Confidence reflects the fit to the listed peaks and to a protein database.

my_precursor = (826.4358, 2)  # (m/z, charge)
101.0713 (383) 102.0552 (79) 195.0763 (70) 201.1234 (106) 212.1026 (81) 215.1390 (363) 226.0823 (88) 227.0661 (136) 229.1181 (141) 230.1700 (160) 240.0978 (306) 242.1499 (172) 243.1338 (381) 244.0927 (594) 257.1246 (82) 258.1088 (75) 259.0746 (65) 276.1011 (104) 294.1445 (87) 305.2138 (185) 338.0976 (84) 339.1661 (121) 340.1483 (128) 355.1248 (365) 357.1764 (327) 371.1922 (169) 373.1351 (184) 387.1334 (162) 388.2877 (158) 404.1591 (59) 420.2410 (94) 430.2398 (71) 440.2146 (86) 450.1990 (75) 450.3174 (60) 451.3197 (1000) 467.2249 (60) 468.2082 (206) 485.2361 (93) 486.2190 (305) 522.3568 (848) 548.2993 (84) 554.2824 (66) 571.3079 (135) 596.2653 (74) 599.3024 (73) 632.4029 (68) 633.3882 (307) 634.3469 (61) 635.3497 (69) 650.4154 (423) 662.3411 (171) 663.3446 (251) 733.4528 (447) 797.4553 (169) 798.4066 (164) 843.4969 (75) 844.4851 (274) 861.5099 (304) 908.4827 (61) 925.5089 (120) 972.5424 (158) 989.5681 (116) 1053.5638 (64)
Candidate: LEQDLQQM[Oxidation]QAK[TMTpro] - secure, 99%
Modified residues: oxidation on M8 and a TMTpro tag on K11 | Error: -0.1 ppm | Backbone bonds with an ion: 9 of 10 | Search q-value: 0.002 | Species: Homo sapiens | Order not shown by the fragments: L1-E2
Assigned peaks: y1 +K[TMTpro] = 451.3197, y2 +A = 522.3568, y3 +Q = 650.4154, y4 +M[Oxidation] = 797.4553, y5 +Q = 925.5089, y6 +Q = 1053.5638, b2 +LE = 243.1338, b3 +Q = 371.1922, b4 +D = 486.2190, b5 +L = 599.3024, y3-H2O = 632.4029, y3-NH3 = 633.3882, y4-CH4SO = 733.4528, y5-CH4SO = 861.5099, y5-NH3 = 908.4827, y6-CH4SO = 989.5681, b4-H2O = 468.2082, a2 = 215.1390, a5 = 571.3079, EQD-H2O internal = 355.1248, QDL internal = 357.1764, EQD internal = 373.1351, QQM[Oxidation] internal = 404.1591, QDLQ internal = 485.2361, immonium Q = 101.0713, immonium E = 102.0552, tag ion = 305.2138

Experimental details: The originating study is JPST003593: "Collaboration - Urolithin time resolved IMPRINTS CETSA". Taxon: Homo sapiens. Conditions of this sample: strain: HEK293; material: cells; fraction: 2. The peptides result from digestion with trypsin. MS/MS on Q Exactive, fragmentation by HCD.